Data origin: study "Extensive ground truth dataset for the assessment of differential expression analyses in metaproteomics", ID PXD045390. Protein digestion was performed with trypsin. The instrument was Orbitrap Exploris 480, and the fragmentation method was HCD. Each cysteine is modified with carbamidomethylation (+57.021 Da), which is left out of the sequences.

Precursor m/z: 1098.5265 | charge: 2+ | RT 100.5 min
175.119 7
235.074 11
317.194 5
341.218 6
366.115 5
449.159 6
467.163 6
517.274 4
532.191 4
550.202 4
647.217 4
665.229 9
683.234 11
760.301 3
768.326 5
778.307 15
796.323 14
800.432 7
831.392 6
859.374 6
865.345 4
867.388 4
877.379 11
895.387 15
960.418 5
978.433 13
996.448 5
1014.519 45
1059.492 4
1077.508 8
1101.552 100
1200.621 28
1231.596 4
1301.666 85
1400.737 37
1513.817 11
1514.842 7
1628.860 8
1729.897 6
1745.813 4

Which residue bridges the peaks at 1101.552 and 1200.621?
The residue mass of valine (V) is 99.068, which matches the gap of 99.069.

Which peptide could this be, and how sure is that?
SM[Oxidation]MTTDLVTVSPEATVAEAAR
Probability correct: 90%
Next best: SMM[Oxidation]TTDLVTVSPEATVAEAAR (5%)
These differ only in where the modification sits.

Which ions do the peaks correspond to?
175.119 y(1)
235.074 b(2)
317.194 y(3)
366.115 b(3)
467.163 b(4)
517.274 y(5)
550.202 b(5)-H2O
665.229 b(6)-H2O
683.234 b(6)
768.326 a(7)
778.307 b(7)-H2O
796.323 b(7)
831.392 b(8)-CH4SO
877.379 b(8)-H2O
895.387 b(8)
978.433 b(9)-H2O
996.448 b(9)
1014.519 y(10)
1077.508 b(10)-H2O
1101.552 y(11)
1200.621 y(12)
1301.666 y(13)
1400.737 y(14)
1513.817 y(15)
1628.860 y(16)
1729.897 y(17)

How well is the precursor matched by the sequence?
The m/z calculates to 1098.5298, so the error is -3.0 ppm.